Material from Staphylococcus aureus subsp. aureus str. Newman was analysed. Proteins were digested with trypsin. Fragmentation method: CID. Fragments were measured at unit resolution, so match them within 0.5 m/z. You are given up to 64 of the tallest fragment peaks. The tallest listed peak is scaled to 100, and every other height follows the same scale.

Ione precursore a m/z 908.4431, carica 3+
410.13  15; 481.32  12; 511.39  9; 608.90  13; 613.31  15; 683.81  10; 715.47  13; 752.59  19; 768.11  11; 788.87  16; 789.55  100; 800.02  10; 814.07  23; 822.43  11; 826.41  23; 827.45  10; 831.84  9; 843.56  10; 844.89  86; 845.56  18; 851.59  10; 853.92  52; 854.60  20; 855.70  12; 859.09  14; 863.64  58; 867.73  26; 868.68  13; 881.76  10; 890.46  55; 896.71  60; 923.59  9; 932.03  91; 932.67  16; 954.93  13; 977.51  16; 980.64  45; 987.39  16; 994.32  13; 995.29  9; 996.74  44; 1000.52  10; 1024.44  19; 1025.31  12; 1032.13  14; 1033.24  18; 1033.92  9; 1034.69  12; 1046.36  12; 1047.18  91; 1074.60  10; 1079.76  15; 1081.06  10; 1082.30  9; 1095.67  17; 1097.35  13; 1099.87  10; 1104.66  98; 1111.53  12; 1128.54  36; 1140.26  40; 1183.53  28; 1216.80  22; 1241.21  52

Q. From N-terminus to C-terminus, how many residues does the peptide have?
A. 24 residues in total.

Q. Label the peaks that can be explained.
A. 511.39 = y4+, 752.59 = y6+ +LQ, 867.73 = y7+ +D, 980.64 = y8+ +L, 1079.76 = y9+ +V, 1216.80 = y10+ +H, 789.55 = y13++ +PTY, 853.92 = y14++ +E, 932.03 = y16++ +GV, 996.74 = y17++ +E, 1047.18 = y18++ +T, 1104.66 = y19++ +D, 1140.26 = y20++ +A, 1241.21 = y22++ +DS, 1000.52 = b10-NH3+, 1128.54 = b11-H2O+, 863.64 = b16-H2O++, 613.31 = b6-H2O+ or b12-H2O++, 868.68 = y7+ isotope

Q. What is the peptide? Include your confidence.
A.
1. QNDSADTEGVEPTYHVLDLQNVLR(+10) [secure, 99%]

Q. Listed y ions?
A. y4, y6, y7, y8, y9, y10, y13, y14, y16, y17, y18, y19, y20 and y22.

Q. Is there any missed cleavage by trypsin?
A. Zero missed sites.

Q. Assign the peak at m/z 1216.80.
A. The signal at m/z 1216.80 is annotated y10+: the last 10 residues (HVLDLQNVLR), charge 1+.